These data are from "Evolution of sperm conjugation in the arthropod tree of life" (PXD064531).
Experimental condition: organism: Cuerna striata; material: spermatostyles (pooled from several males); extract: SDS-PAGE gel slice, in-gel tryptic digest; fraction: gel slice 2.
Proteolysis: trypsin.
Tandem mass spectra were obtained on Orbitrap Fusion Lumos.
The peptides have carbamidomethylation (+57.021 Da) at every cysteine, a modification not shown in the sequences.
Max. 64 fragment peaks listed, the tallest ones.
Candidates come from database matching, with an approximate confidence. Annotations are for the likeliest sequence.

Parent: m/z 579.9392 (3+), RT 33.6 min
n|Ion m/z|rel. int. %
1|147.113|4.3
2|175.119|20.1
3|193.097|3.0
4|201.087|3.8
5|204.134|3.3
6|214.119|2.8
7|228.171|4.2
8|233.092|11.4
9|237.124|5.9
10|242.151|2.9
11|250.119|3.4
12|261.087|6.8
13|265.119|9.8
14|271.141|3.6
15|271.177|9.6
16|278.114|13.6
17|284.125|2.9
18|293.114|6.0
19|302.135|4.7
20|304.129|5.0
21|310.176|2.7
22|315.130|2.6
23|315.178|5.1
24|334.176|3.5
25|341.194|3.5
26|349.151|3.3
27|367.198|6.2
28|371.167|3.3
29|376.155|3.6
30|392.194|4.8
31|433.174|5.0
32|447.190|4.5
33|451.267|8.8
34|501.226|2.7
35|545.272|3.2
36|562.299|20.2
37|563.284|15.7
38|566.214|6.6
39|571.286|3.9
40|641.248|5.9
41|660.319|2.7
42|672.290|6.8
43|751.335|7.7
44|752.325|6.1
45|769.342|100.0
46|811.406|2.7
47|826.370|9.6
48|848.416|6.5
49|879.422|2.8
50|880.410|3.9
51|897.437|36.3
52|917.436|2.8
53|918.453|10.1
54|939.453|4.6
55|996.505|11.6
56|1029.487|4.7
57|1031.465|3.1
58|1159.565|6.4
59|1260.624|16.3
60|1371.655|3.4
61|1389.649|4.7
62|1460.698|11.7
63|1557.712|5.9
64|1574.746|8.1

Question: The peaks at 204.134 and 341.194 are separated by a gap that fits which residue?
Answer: The spacing comes out at 137.060. That corresponds to histidine (H), residue mass 137.059.

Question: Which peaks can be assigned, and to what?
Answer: 147.113 = y1, 201.087 = internal AE, 204.134 = y2, 228.171 = internal VK, 237.124 = internal TY-CO, 250.119 = a2, 261.087 = b2-NH3, 265.119 = internal TY, 278.114 = b2, 284.125 = internal AET-H2O, 302.135 = internal AET, 315.130 = internal NAE, 341.194 = y3, 349.151 = b3, 501.226 = y4, 566.214 = internal PGNCH, 672.290 = y6, 769.342 = y7, 880.410 = y8-NH3, 897.437 = y8, 996.505 = y9, 1159.565 = y10, 1260.624 = y11, 1371.655 = y12-H2O, 1389.649 = y12, 1460.698 = y13, 1557.712 = y14-NH3, 1574.746 = y14

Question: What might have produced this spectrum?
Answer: YNAETYVKPGNCHGK
Confidence: 99%

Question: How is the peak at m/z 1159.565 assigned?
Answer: It is y10 at m/z 1159.565: the last 10 residues (YVKPGNCHGK), charge 1+.

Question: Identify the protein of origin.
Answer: Uncharacterized protein (g.24703, A0A1B6F4E3, Cuerna arida), residues 97 to 111.

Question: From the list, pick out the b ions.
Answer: b2 and b3.